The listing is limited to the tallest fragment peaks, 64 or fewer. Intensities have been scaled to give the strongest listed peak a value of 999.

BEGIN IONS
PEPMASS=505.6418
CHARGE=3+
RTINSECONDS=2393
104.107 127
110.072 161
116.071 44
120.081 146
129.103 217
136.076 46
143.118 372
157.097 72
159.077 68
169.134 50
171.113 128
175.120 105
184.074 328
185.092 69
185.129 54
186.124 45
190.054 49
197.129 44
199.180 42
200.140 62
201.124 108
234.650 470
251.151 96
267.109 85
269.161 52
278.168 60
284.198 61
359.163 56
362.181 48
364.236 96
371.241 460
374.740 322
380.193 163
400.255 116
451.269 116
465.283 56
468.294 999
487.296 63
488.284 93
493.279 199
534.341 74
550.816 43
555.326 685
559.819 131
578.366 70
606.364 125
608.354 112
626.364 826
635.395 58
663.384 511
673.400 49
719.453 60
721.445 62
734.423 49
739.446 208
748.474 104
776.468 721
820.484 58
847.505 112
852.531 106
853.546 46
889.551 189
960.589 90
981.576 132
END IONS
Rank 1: GLILHEIIASPPVR
Certainty: secure
Modifications: none
Monoisotopic mass: 1513.8980 Da
Precursor error: +3.6 ppm
Matched intensity: 76%
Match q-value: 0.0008
Observed mass: 1513.904 Da
Order taken from the database: G1-L2, P12-V13
Ion assignments:
ion	m/z
y1	175.12
y3	371.24
y3^2	186.12
y4	468.29
y4^2	234.65
y5	555.33
y5^2	278.17
y6	626.36
y7	739.45
y8	852.53
y9	981.58
y10^2	559.82
b2	171.11
b3	284.20
b5	534.34
b6	663.38
b7	776.47
b8	889.55
b9	960.59
y4-NH3	451.27
y5-H2O^2	269.16
y6-H2O	608.35
y10-H2O^2	550.82
a2	143.12
a7	748.47
internal-SP-CO	157.10
internal-AS	159.08
internal-PV-CO	169.13
internal-SP	185.09
internal-IA	185.13
internal-PV	197.13
internal-LH	251.15
internal-HE	267.11
internal-LHE-H2O	362.18
internal-ILH	364.24
internal-LHE	380.19
internal-ILHE	493.28
immonium H	110.07

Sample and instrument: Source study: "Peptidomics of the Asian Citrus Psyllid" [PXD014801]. Derived from Diaphorina citri. The peptides were not produced by a protease digestion step. What were the spectra measured on? Orbitrap Fusion Lumos.